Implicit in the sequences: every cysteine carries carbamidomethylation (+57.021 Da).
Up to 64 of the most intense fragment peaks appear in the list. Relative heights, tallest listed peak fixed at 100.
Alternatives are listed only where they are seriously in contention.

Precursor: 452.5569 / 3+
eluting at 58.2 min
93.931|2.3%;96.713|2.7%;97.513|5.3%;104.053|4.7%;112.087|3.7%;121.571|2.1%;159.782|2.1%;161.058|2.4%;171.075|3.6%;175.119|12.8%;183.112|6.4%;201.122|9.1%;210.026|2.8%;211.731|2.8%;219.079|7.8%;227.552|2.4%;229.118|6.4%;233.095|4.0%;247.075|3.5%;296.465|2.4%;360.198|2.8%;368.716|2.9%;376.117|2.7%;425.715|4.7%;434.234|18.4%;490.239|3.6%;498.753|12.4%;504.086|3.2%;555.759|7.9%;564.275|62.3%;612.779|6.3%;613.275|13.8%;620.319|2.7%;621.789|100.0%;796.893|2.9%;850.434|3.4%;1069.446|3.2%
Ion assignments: 175.119 [y1 +R], 368.716 [y5++], 434.234 [y6++ +M], 498.753 [y7++ +E], 564.275 [y8++ +M], 621.789 [y9++ +D], 229.118 [b2 +LD], 360.198 [y5-NH3++], 850.434 [y6-NH3], 490.239 [y7-NH3++], 555.759 [y8-NH3++], 612.779 [y9-H2O++], 613.275 [y9-NH3++], 201.122 [a2], 219.079 [int. DM-CO], 247.075 [int. DM], 376.117 [int. DME], 104.053 [imm. M], 112.087 [imm. R-NH3]
Possible peptides:
  LDMEMNKYRR [50%]
  IDMEMNKYRR [50%]
Leucine and isoleucine cannot be told apart here.
Precursor neutral mass: 1354.649 Da

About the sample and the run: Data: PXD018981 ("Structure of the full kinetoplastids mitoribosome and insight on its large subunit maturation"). The study's record names Leishmania tarentolae and Trypanosoma cruzi cruzi. Digestion enzyme: trypsin. The mass spectrometer used for acquisition was Q Exactive.